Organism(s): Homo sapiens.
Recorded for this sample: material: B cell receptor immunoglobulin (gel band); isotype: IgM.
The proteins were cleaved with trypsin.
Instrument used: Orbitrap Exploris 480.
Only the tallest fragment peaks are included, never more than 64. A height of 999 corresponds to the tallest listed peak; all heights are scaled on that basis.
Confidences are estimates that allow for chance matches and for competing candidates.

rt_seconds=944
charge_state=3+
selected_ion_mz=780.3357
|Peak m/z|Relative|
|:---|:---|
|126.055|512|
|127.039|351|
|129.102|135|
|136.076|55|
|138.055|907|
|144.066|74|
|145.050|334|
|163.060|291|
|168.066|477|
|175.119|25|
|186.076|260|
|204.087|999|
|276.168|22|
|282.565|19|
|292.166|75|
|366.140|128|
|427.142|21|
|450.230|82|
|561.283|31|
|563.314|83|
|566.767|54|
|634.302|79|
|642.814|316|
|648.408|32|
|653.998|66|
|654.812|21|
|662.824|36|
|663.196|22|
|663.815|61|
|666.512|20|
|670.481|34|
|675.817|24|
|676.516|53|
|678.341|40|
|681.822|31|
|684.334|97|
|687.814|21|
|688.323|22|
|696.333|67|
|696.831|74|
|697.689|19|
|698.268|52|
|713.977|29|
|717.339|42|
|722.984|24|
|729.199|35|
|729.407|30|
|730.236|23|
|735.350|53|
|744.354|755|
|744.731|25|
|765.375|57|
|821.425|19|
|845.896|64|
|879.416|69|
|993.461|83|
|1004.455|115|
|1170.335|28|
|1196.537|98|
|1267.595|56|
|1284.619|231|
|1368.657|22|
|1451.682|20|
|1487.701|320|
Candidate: YKN[+1054.3700]NSDISSTR (90%)
Modifications: an N-glycan of composition HexNAc2Hex4 on N3
Monoisotopic mass: 2337.9806 Da
Matched intensity: 62%
Protein match: Immunoglobulin heavy constant mu (IGHM, P01871)
Residues whose order the peaks leave open: none
Fragment ions:
136.076 → imm Y
138.055 → ox HexNAc fragment
144.066 → ox HexNAc fragment
168.066 → ox HexNAc-2H2O
175.119 → y1
186.076 → ox HexNAc-H2O
204.087 → ox HexNAc
276.168 → y2
292.166 → b2
366.140 → ox HexHexNAc
450.230 → y4
561.283 → y10^2+
563.314 → y5
642.814 → Y0^2+
678.341 → y6
744.354 → Y1^2+
765.375 → y7
845.896 → Y2^2+
879.416 → y8
993.461 → y9
1284.619 → Y0
1487.701 → Y1